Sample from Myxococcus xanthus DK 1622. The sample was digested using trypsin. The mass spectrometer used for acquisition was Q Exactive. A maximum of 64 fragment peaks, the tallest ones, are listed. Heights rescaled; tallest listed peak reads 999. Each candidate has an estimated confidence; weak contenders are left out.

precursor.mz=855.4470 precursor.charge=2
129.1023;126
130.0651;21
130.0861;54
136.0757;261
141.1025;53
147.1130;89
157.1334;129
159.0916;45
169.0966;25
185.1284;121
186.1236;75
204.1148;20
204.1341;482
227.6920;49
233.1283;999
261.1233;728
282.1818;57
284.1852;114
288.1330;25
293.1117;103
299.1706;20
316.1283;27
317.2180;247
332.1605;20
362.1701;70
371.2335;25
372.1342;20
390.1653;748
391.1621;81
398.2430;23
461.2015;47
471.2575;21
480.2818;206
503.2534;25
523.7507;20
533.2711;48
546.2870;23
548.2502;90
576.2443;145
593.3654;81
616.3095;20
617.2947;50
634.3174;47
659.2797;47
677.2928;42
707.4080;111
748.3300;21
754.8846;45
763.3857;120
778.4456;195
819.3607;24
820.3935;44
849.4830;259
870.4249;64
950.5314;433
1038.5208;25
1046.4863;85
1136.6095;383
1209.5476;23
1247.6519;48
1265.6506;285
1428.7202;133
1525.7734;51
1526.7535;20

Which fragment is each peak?
147.1130 → y1 +K
204.1341 → y2 +G
317.2180 → y3 +I
480.2818 → y4 +Y
593.3654 → y5 +L
707.4080 → y6 +N
778.4456 → y7 +A
849.4830 → y8 +A
950.5314 → y9 +T
1136.6095 → y10 +W
1265.6506 → y11 +E
1428.7202 → y12 +Y
1525.7734 → y13 +P
763.3857 → y13++
185.1284 → b2 +LA
282.1818 → b3 +P
129.1023 → y1-H2O
130.0861 → y1-NH3
186.1236 → y2-H2O
1247.6519 → y11-H2O
157.1334 → a2
141.1025 → int(AP-CO)
169.0966 → int(AP)
233.1283 → int(PY-CO)
261.1233 → int(PY)
288.1330 → int(WT)
293.1117 → int(YE)
299.1706 → int(ANL)
316.1283 → int(EW)
332.1605 → int(APY)
390.1653 → int(PYE)
461.2015 → int(APYE)
576.2443 → int(PYEW)
677.2928 → int(PYEWT)
748.3300 → int(PYEWTA)
136.0757 → immonium Y
159.0916 → immonium W

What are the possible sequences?
#1 LAPYEWTAANLYIGK - 0.99

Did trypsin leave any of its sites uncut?
Zero.